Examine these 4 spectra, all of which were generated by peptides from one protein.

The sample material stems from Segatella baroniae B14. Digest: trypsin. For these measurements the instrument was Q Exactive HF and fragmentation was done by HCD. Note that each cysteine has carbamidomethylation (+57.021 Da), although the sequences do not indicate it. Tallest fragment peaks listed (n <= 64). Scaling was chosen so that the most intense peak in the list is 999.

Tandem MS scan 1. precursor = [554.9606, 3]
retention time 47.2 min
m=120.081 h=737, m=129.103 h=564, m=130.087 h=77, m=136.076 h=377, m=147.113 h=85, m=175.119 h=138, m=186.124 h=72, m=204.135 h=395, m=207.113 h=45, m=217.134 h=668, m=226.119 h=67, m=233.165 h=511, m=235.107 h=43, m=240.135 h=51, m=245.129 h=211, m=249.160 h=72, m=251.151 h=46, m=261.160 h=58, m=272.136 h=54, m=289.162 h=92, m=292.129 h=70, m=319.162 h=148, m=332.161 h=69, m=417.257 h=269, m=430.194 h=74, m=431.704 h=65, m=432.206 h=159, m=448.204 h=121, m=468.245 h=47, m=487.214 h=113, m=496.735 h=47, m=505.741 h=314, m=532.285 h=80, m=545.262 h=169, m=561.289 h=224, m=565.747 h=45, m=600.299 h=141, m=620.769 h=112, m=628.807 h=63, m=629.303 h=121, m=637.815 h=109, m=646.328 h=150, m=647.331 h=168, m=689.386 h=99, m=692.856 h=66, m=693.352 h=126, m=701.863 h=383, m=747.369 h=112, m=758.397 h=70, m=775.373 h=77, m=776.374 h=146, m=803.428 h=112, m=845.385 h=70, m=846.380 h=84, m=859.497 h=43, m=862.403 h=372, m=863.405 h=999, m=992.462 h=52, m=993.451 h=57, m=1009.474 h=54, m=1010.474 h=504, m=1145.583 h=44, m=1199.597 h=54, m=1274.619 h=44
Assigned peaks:
* 120.08 = Imm-F
* 129.10 = y1-H2O
* 233.17 = a2
* 204.14 = y2
* 701.86 = y12++
* 561.29 = y5
* 319.16 = y3
* 693.35 = y12-NH3++
* 448.20 = y4
* 629.30 = y11-NH3++
* 487.21 = internal-KEND
* 747.37 = b6
* 803.43 = y7
* 637.82 = y11++
* 689.39 = y6
* 147.11 = y1
* 130.09 = y1-NH3
* 430.19 = y4-H2O
* 186.12 = b3-H2O++
* 692.86 = y12-H2O++
* 628.81 = y11-H2O++
* 261.16 = b2
* 468.25 = y12+++
* 1145.58 = y10
* 1274.62 = y11
Peptide matches:
1) FIKENDLNKLEDGK (prob. 0.99)

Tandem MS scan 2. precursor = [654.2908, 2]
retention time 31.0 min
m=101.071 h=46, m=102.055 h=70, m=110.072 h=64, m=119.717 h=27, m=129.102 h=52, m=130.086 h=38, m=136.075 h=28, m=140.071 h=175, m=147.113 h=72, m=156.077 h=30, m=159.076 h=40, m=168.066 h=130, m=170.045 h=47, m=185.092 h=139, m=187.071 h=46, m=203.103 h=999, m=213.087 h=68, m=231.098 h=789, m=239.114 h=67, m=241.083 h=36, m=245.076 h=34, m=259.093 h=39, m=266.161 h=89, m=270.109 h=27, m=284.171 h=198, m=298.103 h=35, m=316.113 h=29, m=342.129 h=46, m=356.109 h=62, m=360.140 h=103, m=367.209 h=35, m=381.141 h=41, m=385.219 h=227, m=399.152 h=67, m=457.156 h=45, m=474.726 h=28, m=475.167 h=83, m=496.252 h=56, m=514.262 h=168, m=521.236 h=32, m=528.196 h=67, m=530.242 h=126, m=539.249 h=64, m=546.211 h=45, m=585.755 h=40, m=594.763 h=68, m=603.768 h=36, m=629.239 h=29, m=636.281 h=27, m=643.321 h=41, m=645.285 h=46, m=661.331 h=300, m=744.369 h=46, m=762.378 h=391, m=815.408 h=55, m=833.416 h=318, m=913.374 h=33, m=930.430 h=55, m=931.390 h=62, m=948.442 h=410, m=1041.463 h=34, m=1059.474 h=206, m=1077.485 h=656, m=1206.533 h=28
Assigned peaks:
* 203.10 = a2
* 231.10 = b2
* 1077.49 = y9
* 948.44 = y8
* 762.38 = y6
* 833.42 = y7
* 661.33 = y5
* 385.22 = y3
* 1059.47 = y9-H2O
* 284.17 = y2
* 514.26 = y4
* 530.24 = y9-H2O++
* 360.14 = b3
* 266.16 = y2-H2O
* 475.17 = b4
* 147.11 = y1
* 102.06 = Imm-E
* 594.76 = y10-H2O++
* 213.09 = b2-H2O
* 239.11 = internal-TH
* 528.20 = b5-H2O
* 539.25 = y9++
* 110.07 = Imm-H
* 496.25 = y4-H2O
* 815.41 = y7-H2O
* 930.43 = y8-H2O
* 129.10 = y1-H2O
* 744.37 = y6-H2O
* 187.07 = internal-DA
* 342.13 = b3-H2O
* 645.29 = precursor-H2O++
* 457.16 = b4-H2O
* 643.32 = y5-H2O
* 159.08 = internal-DA-CO
* 259.09 = internal-EE
* 130.09 = y1-NH3
* 603.77 = y10++
* 241.08 = internal-EE-H2O
* 298.10 = internal-EDA-H2O
* 367.21 = y3-H2O
* 245.08 = internal-ED
* 629.24 = b6-H2O
* 316.11 = internal-EDA
* 1206.53 = y10
* 474.73 = y8++
Peptide matches:
1) TEEDATFETHK (prob. 0.99)

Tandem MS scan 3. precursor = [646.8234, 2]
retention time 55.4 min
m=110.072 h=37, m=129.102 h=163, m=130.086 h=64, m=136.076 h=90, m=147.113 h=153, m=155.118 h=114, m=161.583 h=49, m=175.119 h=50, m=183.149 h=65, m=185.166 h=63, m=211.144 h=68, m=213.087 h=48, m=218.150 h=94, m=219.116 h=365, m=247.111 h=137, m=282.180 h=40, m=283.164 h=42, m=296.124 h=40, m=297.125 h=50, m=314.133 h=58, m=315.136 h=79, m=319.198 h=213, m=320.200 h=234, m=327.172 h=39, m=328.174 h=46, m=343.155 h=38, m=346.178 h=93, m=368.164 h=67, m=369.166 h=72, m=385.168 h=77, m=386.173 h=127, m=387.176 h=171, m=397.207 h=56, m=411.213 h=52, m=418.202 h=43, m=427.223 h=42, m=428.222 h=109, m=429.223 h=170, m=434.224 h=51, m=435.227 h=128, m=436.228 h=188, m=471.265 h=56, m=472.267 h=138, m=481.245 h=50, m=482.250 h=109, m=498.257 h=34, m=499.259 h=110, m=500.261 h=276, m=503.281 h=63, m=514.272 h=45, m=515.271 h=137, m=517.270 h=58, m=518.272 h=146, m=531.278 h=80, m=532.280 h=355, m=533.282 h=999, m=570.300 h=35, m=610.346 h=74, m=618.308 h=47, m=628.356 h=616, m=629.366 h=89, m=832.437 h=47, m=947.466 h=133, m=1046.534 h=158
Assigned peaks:
* 219.12 = a2
* 129.10 = y1-H2O
* 1046.53 = y9
* 147.11 = y1
* 247.11 = b2
* 947.47 = y8
* 346.18 = b3
* 130.09 = y1-NH3
* 503.28 = y4
* 397.21 = b4-CH4SO
* 618.31 = y5
* 832.44 = y7
* 282.18 = b3-CH4SO
* 498.26 = b5-CH4SO
Peptide matches:
1) M[Oxidation]VVDTLDNLEK (prob. 0.99)

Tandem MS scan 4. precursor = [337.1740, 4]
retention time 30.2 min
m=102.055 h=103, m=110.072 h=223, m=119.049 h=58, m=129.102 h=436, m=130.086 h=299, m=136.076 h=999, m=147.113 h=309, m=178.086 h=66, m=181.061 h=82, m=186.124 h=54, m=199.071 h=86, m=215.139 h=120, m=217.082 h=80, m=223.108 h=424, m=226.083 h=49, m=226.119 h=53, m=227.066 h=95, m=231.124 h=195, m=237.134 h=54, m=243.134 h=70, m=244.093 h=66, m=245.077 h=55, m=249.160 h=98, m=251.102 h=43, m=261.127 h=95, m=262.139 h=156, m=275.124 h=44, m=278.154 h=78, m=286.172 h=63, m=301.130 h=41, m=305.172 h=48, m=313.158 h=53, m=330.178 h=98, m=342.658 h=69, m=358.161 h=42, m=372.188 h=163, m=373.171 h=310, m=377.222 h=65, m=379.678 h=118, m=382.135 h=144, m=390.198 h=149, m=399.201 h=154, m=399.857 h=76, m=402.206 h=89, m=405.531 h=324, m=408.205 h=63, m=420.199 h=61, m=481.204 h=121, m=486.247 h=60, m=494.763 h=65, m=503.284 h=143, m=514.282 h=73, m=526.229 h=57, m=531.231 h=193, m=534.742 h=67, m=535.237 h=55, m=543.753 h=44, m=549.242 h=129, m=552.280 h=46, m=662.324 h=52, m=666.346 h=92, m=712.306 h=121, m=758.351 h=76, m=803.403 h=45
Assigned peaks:
* 136.08 = Imm-Y
* 129.10 = y1-H2O
* 373.17 = y3-NH3
* 147.11 = y1
* 130.09 = y1-NH3
* 110.07 = Imm-H
* 372.19 = y3-H2O
* 262.14 = y2
* 390.20 = y3
* 503.28 = y4
* 215.14 = a2
* 102.06 = Imm-E
* 330.18 = y8+++
* 227.07 = internal-ED-H2O
* 666.35 = y5
* 402.21 = y6++
* 217.08 = internal-ED-CO
* 243.13 = b2
* 244.09 = internal-QD
* 494.76 = y8++
* 486.25 = internal-GKHY
* 245.08 = internal-ED
* 186.12 = internal-GK
* 662.32 = b6-H2O
* 552.28 = y9++
* 803.40 = y6
* 358.16 = b3
* 301.13 = internal-HY
Peptide matches:
1) LEDGKHYIQDK (prob. 0.99)

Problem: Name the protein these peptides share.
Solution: Uncharacterized protein (PBR_2624, D8DYX9).

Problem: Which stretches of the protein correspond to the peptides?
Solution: MVVDTLDNLEK (1-11), FIKENDLNKLEDGK (25-38), LEDGKHYIQDK (34-44), TEEDATFETHK (57-67).

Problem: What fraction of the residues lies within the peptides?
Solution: 42 of 147 residues; coverage 29%.